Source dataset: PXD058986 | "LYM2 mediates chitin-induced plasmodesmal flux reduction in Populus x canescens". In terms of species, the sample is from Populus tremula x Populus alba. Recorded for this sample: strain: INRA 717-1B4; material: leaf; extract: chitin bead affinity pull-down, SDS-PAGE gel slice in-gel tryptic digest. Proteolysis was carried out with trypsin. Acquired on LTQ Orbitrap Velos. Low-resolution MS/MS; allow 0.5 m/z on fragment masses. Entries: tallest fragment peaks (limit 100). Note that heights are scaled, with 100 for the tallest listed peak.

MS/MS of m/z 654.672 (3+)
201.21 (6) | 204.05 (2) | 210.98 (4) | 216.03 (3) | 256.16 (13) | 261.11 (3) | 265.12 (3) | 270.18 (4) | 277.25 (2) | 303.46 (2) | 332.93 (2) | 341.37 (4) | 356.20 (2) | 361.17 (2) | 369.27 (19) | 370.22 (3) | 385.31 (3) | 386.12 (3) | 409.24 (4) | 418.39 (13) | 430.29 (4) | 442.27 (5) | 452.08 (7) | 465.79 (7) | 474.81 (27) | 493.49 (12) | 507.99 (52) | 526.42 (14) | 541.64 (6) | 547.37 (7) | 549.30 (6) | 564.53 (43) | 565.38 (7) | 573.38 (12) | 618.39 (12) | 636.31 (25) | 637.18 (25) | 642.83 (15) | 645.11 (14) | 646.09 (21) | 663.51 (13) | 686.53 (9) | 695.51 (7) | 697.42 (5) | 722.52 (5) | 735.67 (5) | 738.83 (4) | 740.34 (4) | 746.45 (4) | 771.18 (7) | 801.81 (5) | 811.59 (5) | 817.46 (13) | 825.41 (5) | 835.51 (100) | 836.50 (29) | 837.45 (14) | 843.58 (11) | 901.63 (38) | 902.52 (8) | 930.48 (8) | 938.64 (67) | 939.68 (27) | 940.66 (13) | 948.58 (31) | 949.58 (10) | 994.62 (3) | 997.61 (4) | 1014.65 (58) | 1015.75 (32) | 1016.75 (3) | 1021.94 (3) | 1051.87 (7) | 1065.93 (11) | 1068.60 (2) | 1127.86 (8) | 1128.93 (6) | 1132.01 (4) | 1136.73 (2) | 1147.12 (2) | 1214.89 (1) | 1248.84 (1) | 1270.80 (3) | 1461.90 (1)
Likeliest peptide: VPGYGVLTNIIN[Deamidated]GGLEC[Carbamidomethyl]GK
Match confidence: more likely than not
Close rivals: VPGYGVITNIIN[Deamidated]GGIEC[Carbamidomethyl]GK (less likely)
The I/L forms fit the peaks equally well.
Observed mass: 1960.994 Da
Peak identities (first sequence):
- 418.39: y8++
- 474.81: y9++
- 493.49: y4
- 507.99: b10++
- 564.53: b11++
- 573.38: b6
- 663.51: y6
- 686.53: b7
- 695.51: y13++
- 735.67: b15++
- 817.46: y8-H2O
- 835.51: y8
- 836.50: y8 13C
- 901.63: b9
- 902.52: b9 13C
- 948.58: y9
- 949.58: y9 13C
- 997.61: b10-NH3
- 1014.65: b10
- 1015.75: b10 13C
- 1127.86: b11
- 1128.93: b11 13C